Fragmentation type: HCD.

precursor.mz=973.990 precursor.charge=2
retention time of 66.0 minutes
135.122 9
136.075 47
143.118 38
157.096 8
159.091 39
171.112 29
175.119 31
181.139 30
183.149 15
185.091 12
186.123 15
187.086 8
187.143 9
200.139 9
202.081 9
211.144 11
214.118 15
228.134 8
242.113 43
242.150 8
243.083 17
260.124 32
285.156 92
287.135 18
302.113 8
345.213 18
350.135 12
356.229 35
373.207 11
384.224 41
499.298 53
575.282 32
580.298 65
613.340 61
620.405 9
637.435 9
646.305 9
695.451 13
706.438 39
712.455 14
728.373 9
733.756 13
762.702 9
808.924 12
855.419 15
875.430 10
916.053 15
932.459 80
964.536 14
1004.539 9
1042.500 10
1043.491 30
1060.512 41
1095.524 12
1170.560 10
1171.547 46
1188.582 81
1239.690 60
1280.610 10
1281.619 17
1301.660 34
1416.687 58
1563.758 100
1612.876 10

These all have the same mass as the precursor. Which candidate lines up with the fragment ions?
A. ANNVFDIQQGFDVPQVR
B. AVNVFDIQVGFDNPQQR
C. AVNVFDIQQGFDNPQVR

C, that is, AVNVFDIQQGFDNPQVR.

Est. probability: 99%
Fragment ions: 143.118 a_2, 171.112 b_2, 175.119 y_1, 186.123 internal-VN-CO, 200.139 internal-QV-CO, 214.118 internal-VN, 228.134 internal-QV, 242.150 internal-IQ, 285.156 b_3, 356.229 a_4, 384.224 b_4, 499.298 y_4, 613.340 y_5, 728.373 y_6, 875.430 y_7, 932.459 y_8, 1042.500 y_9-H2O, 1043.491 y_9-NH3, 1060.512 y_9, 1170.560 y_10-H2O, 1171.547 y_10-NH3, 1188.582 y_10, 1301.660 y_11, 1416.687 y_12, 1563.758 y_13